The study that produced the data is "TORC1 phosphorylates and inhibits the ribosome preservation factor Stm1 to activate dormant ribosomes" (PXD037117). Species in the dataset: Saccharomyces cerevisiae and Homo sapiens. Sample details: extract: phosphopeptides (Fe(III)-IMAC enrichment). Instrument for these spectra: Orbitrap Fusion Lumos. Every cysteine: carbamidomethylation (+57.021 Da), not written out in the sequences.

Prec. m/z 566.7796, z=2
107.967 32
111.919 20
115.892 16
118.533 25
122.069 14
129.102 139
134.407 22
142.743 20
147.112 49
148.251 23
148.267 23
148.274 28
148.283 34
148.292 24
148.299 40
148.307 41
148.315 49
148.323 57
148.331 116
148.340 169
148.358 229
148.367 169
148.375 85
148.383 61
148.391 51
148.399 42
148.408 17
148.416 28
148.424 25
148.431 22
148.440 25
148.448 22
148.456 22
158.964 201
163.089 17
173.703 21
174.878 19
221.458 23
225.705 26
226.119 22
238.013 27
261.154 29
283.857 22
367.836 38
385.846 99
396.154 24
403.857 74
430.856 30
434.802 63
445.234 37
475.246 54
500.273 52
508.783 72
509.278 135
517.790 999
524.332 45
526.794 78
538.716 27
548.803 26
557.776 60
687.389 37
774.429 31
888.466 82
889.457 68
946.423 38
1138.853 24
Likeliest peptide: IRKGS[Phospho]YSNK - fair / IRKGSYS[Phospho]NK - speculative
Precursor neutral mass: 1131.545 Da
Peak labels (top candidate): {"y1-H2O": 129.10, "y1": 147.11, "y2": 261.15, "p-H3PO4++": 517.79, "b5-H3PO4": 524.33, "p-H2O++": 557.78, "b6-H3PO4": 687.39, "b7-H3PO4": 774.43, "b8-H3PO4": 888.47, "b8-H3PO4 M+1": 889.46}